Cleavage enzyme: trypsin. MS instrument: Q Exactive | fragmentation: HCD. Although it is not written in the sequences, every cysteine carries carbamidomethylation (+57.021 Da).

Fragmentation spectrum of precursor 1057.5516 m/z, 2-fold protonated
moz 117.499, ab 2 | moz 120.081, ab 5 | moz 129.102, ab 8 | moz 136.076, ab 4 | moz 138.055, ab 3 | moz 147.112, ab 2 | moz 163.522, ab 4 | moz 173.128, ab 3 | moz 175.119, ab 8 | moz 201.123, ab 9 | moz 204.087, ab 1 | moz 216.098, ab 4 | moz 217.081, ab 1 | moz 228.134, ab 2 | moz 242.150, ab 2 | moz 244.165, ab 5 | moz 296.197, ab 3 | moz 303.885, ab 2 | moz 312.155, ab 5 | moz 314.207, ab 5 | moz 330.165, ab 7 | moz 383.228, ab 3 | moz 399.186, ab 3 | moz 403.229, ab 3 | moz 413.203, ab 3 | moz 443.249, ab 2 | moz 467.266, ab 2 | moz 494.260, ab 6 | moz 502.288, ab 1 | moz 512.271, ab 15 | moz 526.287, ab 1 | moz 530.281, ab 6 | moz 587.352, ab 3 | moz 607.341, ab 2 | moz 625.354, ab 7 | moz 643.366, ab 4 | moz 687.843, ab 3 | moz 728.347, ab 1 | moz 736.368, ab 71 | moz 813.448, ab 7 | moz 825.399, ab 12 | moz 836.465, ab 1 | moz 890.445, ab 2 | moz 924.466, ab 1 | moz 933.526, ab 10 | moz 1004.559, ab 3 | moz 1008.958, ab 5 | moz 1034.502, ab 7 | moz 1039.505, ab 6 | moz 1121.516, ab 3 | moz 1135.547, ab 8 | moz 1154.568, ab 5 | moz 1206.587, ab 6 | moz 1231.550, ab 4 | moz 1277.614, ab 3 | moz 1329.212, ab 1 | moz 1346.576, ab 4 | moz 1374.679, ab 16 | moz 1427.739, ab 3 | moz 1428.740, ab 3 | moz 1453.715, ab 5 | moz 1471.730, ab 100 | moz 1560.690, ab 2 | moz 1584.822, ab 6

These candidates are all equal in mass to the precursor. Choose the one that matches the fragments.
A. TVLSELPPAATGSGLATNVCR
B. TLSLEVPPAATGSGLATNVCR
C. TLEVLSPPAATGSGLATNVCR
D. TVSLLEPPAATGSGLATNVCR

The answer is A.

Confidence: very strong
Identified fragments: [(173.128, "a2"), (175.119, "y1"), (201.123, "b2"), (216.098, "internal TN"), (217.081, "internal SE"), (242.150, "internal GLA"), (296.197, "b3-H2O"), (312.155, "internal LSE-H2O"), (314.207, "b3"), (330.165, "internal LSE"), (383.228, "b4-H2O"), (443.249, "internal LSEL"), (502.288, "a5"), (512.271, "b5-H2O"), (530.281, "b5"), (625.354, "b6-H2O"), (643.366, "b6"), (687.843, "y14^2+"), (736.368, "y15^2+"), (890.445, "y8"), (1034.502, "y10"), (1135.547, "y11"), (1206.587, "y12"), (1277.614, "y13"), (1374.679, "y14"), (1453.715, "y15-H2O"), (1471.730, "y15"), (1584.822, "y16")]